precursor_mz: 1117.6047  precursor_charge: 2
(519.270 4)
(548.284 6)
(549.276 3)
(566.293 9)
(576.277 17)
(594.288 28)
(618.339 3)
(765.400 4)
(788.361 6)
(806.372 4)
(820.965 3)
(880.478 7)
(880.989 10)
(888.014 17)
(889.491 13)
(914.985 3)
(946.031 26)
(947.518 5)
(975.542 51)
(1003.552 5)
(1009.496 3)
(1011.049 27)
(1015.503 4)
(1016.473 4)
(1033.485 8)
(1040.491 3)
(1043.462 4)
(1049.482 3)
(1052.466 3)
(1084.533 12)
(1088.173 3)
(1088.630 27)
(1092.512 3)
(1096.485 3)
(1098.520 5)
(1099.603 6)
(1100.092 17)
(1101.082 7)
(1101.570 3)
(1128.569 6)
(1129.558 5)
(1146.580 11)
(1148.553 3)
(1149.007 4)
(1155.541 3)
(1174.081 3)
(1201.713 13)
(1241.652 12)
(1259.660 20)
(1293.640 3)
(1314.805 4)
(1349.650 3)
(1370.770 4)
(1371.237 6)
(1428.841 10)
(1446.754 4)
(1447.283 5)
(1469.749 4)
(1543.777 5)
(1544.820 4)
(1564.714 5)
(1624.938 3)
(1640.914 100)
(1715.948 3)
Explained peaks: {"519.27": "y4", "618.34": "y5 +V", "765.40": "y6 +F", "975.54": "y8 +PL", "1088.63": "y9 +L", "1201.71": "y10 +I", "1314.81": "y11 +L", "1428.84": "y12 +N", "1640.91": "y14 +PD", "820.97": "y14 2+", "889.49": "y15 2+ +H", "946.03": "y16 2+ +L", "1003.55": "y17 2+ +D", "594.29": "b5", "806.37": "b7 +PD", "1033.49": "b9 +NL", "1146.58": "b10 +I", "1259.66": "b11 +L", "1715.95": "b15", "880.48": "y15-H2O 2+", "880.99": "y15-NH3 2+", "576.28": "b5-H2O", "788.36": "b7-H2O", "1015.50": "b9-H2O", "1016.47": "b9-NH3", "1128.57": "b10-H2O", "1129.56": "b10-NH3", "1241.65": "b11-H2O", "566.29": "a5"}
Candidates:
* EVDLHPDNLILPLFVTWGR (confidence 0.99)
PTMs: none | Molecular formula: C105H160N26O28 | Calculated monoisotopic mass: 2233.1895 Da | Precursor mass error: +2.4 ppm | Intensity explained: 68% | Stretches of unproven order: E1-V2, P6-D7, P12-L13, T16-R19

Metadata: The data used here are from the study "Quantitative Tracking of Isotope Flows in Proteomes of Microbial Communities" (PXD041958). Sample conditions: organism: acid mine drainage microbial community; material: biofilm; time: time point 0; setting: laboratory bioreactor, 40 °C, aerobic. Proteins were proteolysed with trypsin. The peptide ions were fragmented by CID; the mass spectrometer was LTQ Orbitrap Velos.